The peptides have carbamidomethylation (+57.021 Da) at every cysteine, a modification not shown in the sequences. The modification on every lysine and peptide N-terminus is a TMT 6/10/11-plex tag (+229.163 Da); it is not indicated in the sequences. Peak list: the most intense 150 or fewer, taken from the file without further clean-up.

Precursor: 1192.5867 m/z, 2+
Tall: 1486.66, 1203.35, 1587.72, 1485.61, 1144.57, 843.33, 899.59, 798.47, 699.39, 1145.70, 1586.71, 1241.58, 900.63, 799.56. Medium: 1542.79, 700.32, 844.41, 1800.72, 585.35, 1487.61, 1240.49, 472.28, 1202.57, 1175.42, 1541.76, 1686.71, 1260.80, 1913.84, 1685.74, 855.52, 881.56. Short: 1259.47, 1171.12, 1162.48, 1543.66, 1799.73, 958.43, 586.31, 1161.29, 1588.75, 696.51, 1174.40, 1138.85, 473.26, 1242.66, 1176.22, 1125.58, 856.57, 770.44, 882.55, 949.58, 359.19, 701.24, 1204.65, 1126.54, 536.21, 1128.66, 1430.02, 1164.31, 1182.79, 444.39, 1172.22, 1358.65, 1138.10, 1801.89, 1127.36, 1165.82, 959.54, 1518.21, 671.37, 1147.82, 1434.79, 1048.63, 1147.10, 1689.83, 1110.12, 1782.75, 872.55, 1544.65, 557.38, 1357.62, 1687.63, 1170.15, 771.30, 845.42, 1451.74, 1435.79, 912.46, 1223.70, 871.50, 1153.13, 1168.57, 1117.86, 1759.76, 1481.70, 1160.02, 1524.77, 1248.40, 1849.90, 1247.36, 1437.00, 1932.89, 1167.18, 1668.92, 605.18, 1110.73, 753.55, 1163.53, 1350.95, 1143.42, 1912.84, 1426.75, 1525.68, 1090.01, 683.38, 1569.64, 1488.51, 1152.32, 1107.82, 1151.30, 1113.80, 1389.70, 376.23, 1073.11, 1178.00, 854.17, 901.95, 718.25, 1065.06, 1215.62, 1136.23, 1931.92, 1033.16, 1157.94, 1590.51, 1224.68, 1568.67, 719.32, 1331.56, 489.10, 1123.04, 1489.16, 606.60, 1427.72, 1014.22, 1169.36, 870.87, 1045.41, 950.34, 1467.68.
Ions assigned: y1 (376.23); y2 (536.21); y3 (696.51); y4 (843.33); y5 (958.43); y6 (1144.57); y7 (1259.47); y9 (1485.61); y10 (1586.71); y11 (1685.74); y12 (1799.73); y13 (1912.84); b2 (472.28); b3 (585.35); b4 (699.39); b5 (798.47); b6 (899.59); b8 (1125.58); b9 (1240.49); b10 (1426.75); b11 (1541.76); y9-H2O (1467.68); y10-H2O (1568.67); y10-NH3 (1569.64); y12-NH3 (1782.75); b6-H2O (881.56); b9-NH3 (1223.70); b11-NH3 (1524.77); a3 (557.38); a4 (671.37); a5 (770.44); a6 (871.50); b3 13C (586.31); y4 13C (844.41); b6 13C (900.63); y5 13C (959.54); y6 13C (1145.70); b9-NH3 13C (1224.68); b10 13C (1427.72); b11-NH3 13C (1525.68); y11 13C (1686.71)
First choice: ELLNVTPEDWDFCCK
How sure: firm, 99%
Not ruled out: none
Mods: only the fixed ones; Elemental formula: C100[13C]8H164N22[15N]2O32S2; Intensity explained: 42%; Backbone bonds with an ion: 12 of 14; Protein match: 5'-nucleotidase domain-containing protein 1 (NT5DC1, Q5TFE4); Protein's organism: Homo sapiens; Residues whose order the peaks leave open: E1-L2, P7-E8

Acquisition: The biological source of the sample is Homo sapiens. Sample conditions: material: bronchoalveolar lavage fluid supernatant; mixed groups: active TB pretreatment and end of treatment in one TMT set; extract: albumin and IgG depleted, C18 StageTip fractionated peptides; fraction: fraction 6. Proteins were subjected to digestion with trypsin. Recorded with CID fragmentation (instrument: Orbitrap Fusion Lumos). Fragment m/z values are accurate only to about 0.5.